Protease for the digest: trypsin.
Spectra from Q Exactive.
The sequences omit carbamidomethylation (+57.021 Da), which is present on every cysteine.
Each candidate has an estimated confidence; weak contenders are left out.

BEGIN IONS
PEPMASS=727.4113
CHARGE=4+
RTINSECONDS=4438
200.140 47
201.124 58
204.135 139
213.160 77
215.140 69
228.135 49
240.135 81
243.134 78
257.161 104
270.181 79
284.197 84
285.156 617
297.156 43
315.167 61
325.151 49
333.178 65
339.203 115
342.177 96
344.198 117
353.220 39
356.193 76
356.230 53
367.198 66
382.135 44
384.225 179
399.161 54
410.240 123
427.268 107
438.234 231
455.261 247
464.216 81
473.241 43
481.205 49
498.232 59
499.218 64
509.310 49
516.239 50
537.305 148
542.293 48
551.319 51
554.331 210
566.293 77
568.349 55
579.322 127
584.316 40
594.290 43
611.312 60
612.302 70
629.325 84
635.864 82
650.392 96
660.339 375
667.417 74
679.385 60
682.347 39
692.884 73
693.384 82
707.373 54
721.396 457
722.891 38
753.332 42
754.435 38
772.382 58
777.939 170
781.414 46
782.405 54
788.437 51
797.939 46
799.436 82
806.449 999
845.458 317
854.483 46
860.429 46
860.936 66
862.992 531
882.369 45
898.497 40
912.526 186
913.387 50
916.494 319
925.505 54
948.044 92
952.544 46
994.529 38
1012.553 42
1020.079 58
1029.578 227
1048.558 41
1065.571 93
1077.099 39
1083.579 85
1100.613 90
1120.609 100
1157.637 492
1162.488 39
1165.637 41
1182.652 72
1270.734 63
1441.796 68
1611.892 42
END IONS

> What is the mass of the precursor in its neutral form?
Neutral mass: 2905.616 Da; formula: (m/z − 1.00728) × 4.

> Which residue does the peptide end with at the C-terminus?
K, lysine.

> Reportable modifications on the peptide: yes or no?
No, none to report.

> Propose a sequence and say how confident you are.
#1 GNLVAVISNGSAVLGLGNIGALAGKPVMEGK, secure

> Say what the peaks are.
200.140 internal-NL-CO, 201.124 internal-IS, 204.135 y2, 213.160 internal-LV, 228.135 internal-NL, 257.161 a3, 270.181 internal-VAV, 284.197 internal-LVA, 285.156 b3, 315.167 y3-H2O, 333.178 y3, 342.177 internal-GLGN, 356.193 internal-NIGA, 356.230 a4, 367.198 b4-NH3, 384.225 b4, 427.268 a5, 438.234 b5-NH3, 455.261 b5, 464.216 y4, 537.305 b6-NH3, 542.293 y11-NH3²⁺, 554.331 b6, 579.322 y12²⁺, 635.864 y13²⁺, 650.392 b7-NH3, 660.339 y6, 667.417 b7, 692.884 y14²⁺, 693.384 y14²⁺ iso1, 721.396 y15²⁺, 777.939 y16²⁺, 788.437 y7, 797.939 y17-NH3²⁺, 806.449 y17²⁺, 845.458 y8, 854.483 y18-NH3²⁺, 862.992 y18²⁺, 912.526 y19²⁺, 916.494 y9, 925.505 b10, 948.044 y20²⁺, 994.529 b11-H2O, 1012.553 b11, 1020.079 y22²⁺, 1029.578 y10, 1065.571 b12-H2O, 1077.099 y23²⁺, 1083.579 b12, 1100.613 y11, 1120.609 y24²⁺, 1157.637 y12, 1182.652 b13, 1441.796 y15, 1611.892 y17

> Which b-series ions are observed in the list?
b3, b4, b5, b6, b7, b10, b11, b12 and b13.